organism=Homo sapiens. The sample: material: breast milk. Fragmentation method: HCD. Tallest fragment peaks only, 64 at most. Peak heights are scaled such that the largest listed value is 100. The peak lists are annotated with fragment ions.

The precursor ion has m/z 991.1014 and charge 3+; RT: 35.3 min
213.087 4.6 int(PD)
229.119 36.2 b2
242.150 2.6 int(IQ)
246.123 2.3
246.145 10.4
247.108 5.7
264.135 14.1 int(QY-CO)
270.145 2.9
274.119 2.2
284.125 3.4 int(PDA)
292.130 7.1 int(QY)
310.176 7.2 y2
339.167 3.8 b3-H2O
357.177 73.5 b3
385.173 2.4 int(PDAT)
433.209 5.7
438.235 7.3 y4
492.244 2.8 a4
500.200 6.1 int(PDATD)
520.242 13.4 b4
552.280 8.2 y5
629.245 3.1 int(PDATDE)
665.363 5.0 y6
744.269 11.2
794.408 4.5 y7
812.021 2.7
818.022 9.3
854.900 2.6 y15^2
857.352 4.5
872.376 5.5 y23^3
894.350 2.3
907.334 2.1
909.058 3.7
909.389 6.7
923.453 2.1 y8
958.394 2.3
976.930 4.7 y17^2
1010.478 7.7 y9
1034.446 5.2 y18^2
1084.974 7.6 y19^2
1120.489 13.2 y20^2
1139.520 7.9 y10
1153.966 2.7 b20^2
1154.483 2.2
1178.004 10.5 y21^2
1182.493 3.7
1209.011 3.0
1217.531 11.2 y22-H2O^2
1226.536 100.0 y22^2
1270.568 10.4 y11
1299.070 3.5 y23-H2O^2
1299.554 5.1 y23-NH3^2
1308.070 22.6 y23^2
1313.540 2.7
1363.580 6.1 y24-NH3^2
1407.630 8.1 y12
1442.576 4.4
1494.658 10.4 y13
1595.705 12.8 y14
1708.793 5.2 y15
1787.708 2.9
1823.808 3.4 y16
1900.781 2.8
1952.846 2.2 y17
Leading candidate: DIQYPDATDEDITSHMESEELNGAYK, very strong
Mods: none
Calculated monoisotopic mass: 2970.2713 Da
Error: +3.7 ppm
Explained intensity: 83%
Bond coverage: 22 of 25
From protein: Osteopontin (SPP1, P10451)
Location: 178-203
Taxon: Homo sapiens